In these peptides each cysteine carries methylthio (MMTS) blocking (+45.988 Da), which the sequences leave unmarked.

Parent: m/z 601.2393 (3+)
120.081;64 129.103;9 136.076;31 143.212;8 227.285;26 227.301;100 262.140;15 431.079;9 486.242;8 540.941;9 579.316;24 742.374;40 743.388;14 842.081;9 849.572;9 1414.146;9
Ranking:
* ACGNSCADFVYGFLDK	toss-up
Measured neutral mass: 1800.696 Da
Peak labels: 262.140 is y2; 579.316 is y5; 742.374 is y6; 129.103 is y1-H2O; 486.242 is y8-NH3²⁺; 120.081 is F immonium; 136.076 is Y immonium

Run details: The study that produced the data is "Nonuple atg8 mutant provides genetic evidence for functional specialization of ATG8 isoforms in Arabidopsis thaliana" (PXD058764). The sample comes from Arabidopsis thaliana. The sample: strain: Col-0; material: seedlings, 7-day-old; extract: streptavidin pull-down of biotinylated proteins, on-bead trypsin digest. The peptides result from digestion with trypsin. How were the spectra acquired? On Orbitrap Exploris 480, using HCD.